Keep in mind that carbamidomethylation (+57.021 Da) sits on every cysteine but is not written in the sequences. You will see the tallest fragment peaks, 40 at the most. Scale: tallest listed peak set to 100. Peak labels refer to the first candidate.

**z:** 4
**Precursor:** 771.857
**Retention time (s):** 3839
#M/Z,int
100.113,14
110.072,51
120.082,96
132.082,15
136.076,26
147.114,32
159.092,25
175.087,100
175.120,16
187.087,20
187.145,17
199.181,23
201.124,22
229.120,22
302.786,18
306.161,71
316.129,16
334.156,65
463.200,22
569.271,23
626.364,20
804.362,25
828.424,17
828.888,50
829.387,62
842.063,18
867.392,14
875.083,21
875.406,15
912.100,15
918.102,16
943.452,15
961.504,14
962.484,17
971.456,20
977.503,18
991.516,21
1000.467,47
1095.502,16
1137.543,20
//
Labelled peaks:
- 175.12: y1+
- 626.36: y5+
- 828.42: y7+
- 943.45: y8+
- 1000.47: y9+
- 1137.54: y10+
- 569.27: y10++
- 828.89: y15++
- 971.46: y18++
- 334.16: b2+
- 463.20: b3+
- 1095.50: y20-H2O++
- 306.16: a2+
- 201.12: internal IS
- 229.12: internal EV
- 316.13: internal WE
- 110.07: immonium H
- 120.08: immonium F
- 136.08: immonium Y
- 159.09: immonium W
- 829.39: y15++ isotope
Leading candidate: FWEVISDEHGIDPTGTYHGDSDLQLD[-18.0106]R (very weak)
Neutral mass: 3083.399 Da

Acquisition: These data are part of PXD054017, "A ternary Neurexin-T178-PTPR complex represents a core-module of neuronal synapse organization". The study's record names Mus musculus and Rattus norvegicus. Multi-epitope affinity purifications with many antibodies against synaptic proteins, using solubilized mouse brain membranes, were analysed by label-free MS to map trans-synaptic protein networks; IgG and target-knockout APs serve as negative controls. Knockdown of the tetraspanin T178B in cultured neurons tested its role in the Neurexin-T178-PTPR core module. Enzyme used for proteolysis: trypsin. The peptide ions were fragmented by HCD.